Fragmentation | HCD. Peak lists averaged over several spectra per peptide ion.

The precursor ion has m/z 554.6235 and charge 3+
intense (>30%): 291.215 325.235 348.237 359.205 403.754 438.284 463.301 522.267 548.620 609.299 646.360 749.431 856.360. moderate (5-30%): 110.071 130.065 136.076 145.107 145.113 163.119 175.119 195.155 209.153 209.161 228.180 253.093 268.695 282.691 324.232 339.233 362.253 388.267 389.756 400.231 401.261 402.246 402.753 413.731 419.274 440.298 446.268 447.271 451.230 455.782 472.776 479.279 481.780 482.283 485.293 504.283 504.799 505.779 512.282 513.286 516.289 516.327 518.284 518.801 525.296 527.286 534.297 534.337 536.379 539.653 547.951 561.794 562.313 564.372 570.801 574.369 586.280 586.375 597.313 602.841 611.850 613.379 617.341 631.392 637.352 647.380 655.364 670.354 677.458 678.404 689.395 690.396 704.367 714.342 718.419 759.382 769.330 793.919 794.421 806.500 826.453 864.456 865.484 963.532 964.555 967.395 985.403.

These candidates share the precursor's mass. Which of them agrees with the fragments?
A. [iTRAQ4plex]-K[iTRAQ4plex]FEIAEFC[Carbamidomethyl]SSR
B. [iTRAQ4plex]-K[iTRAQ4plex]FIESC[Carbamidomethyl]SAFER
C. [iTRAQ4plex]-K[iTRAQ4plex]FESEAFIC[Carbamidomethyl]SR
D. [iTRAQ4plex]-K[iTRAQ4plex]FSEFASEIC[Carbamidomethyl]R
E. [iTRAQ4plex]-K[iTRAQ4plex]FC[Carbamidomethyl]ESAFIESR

B, namely [iTRAQ4plex]-K[iTRAQ4plex]FIESC[Carbamidomethyl]SAFER.

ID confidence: very high, 99%
What each peak is:
- 145.11: whole tag
- 175.12: y1
- 282.69: b2++
- 339.23: b3++
- 403.75: b4++
- 447.27: b5++
- 451.23: y3
- 518.28: b6-H2O++
- 522.27: y4
- 527.29: b6++
- 536.38: a2
- 548.62: parent-H2O+++
- 561.79: b7-H2O++
- 564.37: b2
- 570.80: b7++
- 597.31: b8-H2O++
- 609.30: y5
- 677.46: b3
- 769.33: y6
- 806.50: b4
- 856.36: y7
- 967.40: y8-H2O
- 985.40: y8